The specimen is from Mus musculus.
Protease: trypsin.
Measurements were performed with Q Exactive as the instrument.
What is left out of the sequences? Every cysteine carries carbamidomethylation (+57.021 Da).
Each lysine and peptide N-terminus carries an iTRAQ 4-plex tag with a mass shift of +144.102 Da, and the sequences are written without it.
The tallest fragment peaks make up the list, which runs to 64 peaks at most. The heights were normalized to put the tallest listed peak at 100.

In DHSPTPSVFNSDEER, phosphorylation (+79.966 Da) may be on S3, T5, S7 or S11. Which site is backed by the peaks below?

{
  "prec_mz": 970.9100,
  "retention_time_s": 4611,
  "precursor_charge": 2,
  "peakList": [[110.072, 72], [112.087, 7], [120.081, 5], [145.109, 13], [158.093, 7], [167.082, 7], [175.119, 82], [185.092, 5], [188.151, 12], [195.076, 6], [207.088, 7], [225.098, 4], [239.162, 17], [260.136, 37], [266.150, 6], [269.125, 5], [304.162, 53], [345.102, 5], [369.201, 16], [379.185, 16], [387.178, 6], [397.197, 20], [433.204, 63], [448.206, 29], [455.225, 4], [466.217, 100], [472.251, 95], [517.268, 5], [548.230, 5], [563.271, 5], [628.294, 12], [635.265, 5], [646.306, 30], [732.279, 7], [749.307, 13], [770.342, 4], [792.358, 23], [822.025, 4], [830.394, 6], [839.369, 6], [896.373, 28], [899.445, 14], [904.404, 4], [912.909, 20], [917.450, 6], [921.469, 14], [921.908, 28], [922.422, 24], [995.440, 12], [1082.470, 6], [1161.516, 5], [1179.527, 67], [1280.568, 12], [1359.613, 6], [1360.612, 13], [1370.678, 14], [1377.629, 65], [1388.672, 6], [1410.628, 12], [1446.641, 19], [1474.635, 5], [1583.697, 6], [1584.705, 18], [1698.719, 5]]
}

Answer: S3 (DHS(ph)PTPSVFNSDEER). Judged by y11 at 1280.568 and y12 at 1377.629, the fit is to S3 and not to T5. A fit to y10 at 1179.527, y11 at 1280.568 and y12 at 1377.629 is obtained with S3 and not with S7. Supporting ion data: y7 at 896.373, y10 at 1179.527 and y12 at 1377.629. Fit: S3, not S11.

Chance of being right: 0.99
Peak labels: 175.119 y1 +R, 304.162 y2 +E, 433.204 y3 +E, 548.230 y4 +D, 635.265 y5 +S, 749.307 y6 +N, 896.373 y7 +F, 995.440 y8 +V, 1082.470 y9 +S, 1179.527 y10 +P, 1280.568 y11 +T, 1377.629 y12 +P, 260.136 b1 +D, 397.197 b2 +H, 158.093 y1-NH3, 732.279 y6-NH3, 1161.516 y10-H2O, 1359.613 y12-H2O, 1360.612 y12-NH3, 1446.641 y13-H3PO4, 1583.697 y14-H3PO4, 792.358 y14-H3PO4 2+, 379.185 b2-H2O, 466.217 b3-H3PO4, 563.271 b4-H3PO4, 1410.628 b12-H3PO4, 770.342 b13-H3PO4 2+, 369.201 a2, 167.082 PS-H2O internal, 185.092 PS internal, 110.072 Imm-H, 112.087 Imm-R-NH3, 120.081 Imm-F, 145.109 tag ion